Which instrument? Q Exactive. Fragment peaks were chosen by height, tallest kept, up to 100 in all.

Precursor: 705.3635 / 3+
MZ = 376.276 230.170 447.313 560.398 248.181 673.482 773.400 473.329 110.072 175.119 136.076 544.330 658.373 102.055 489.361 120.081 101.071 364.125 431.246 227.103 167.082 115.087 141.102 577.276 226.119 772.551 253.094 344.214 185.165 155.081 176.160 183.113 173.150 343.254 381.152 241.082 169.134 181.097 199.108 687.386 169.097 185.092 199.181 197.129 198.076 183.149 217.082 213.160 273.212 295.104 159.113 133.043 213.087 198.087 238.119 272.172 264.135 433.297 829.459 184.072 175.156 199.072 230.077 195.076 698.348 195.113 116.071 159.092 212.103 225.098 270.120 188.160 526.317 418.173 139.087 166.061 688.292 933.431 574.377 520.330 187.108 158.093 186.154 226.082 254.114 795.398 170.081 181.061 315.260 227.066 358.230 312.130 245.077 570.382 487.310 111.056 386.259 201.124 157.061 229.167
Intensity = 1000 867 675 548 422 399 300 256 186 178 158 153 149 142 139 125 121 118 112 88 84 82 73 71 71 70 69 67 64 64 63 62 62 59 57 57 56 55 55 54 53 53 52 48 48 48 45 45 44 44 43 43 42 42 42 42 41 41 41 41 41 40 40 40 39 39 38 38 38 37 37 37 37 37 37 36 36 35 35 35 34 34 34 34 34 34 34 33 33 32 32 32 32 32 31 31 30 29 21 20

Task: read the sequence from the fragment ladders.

The 3+ precursor ion, m/z 705.3635, has neutral mass 2113.069 Da.

Here is the y series, read from the C-terminus and starting from water plus a proton (19.018):
y1 376.276: +357.258 = K(+229.16)
y2 447.313: +71.037 = A
y3 560.398: +113.085 = L/I
y4 673.482: +113.084 = L/I
y5 772.551: +99.069 = V
Beyond the last y ion, up to the whole peptide (MH+): 1341.52 = a gap (residues unknown)

b ladder, starting at 1.007 for a proton, read from the N-terminus:
b1 344.214: +343.207 = N with the terminal +229.16
b2 431.246: +87.032 = S
b3 544.330: +113.084 = L/I
b4 658.373: +114.043 = N
b5 773.400: +115.027 = D
b6 933.431: +160.031 = C(+57.02)

b 933.431 plus y 772.551 differs from the neutral mass plus two protons by 409.10 = a gap (residues unknown)

That gives (tmt)-NSLNDC(cam)[409.10]VLLAK(tmt); these steps do not settle the rest. L stands for leucine or isoleucine, which have the same mass.

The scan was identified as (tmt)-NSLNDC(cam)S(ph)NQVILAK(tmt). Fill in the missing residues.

- S(ph)NQ: calculated 409.100, observed 409.10
Its calculated mass is 2113.064 Da, and the precursor gives 2113.069.

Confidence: 99%
Ions assigned: 376.276 [y1], 230.170 [whole tag], 447.313 [y2], 560.398 [y3], 673.482 [y4], 773.400 [b5], 544.330 [b3], 658.373 [b4], 101.071 [imm. Q], 431.246 [b2], 772.551 [y5], 344.214 [b1], 133.043 [imm. C(cam)], 526.317 [b3-18], 933.431 [b6]